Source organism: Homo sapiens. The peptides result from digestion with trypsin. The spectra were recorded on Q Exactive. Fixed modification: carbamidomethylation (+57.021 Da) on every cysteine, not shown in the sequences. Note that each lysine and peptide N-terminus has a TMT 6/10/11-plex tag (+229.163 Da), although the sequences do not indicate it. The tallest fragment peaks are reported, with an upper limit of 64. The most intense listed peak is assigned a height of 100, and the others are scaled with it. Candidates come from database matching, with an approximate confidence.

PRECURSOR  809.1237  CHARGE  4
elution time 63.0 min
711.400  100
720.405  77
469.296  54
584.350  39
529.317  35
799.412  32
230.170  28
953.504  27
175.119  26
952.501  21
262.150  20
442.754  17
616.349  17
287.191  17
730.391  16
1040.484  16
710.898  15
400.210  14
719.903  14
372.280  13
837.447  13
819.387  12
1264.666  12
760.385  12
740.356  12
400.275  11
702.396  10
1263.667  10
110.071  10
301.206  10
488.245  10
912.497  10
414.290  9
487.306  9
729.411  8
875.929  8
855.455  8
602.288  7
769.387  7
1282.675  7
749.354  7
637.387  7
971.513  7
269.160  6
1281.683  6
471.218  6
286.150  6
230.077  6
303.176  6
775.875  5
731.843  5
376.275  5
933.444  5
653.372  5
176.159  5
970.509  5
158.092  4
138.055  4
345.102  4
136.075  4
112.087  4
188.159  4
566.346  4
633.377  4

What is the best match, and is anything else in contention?
ALDSNS(ph)LENDDLSAPGREPGHFNPESR
Estimated confidence: near certain

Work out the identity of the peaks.
110.071	immonium H
112.087	immonium R-NH3
158.092	y1-NH3
175.119	y1
230.170	tag ion
262.150	y2
301.206	b1
345.102	int. NDD
414.290	b2
471.218	y4-NH3
488.245	y4
529.317	b3
602.288	y5
616.349	b4
702.396	a5
730.391	b5
731.843	y13-NH3 2+
740.356	y13 2+
749.354	y6
775.875	y14 2+
799.412	b6-H3PO4
819.387	y15 2+
875.929	y16 2+
912.497	b7-H3PO4
933.444	y17 2+
1040.484	y9

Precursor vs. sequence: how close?
Theory gives m/z 809.1229; the error is then +1.0 ppm.

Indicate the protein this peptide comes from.
Leucine-rich repeat flightless-interacting protein 1 (LRRFIP1, Q32MZ4), residues 763 to 789.

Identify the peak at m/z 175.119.
mz=175.119; ion=y1; description=the last residue (R), charge 1+

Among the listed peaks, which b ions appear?
b1, b2, b3, b4 and b5.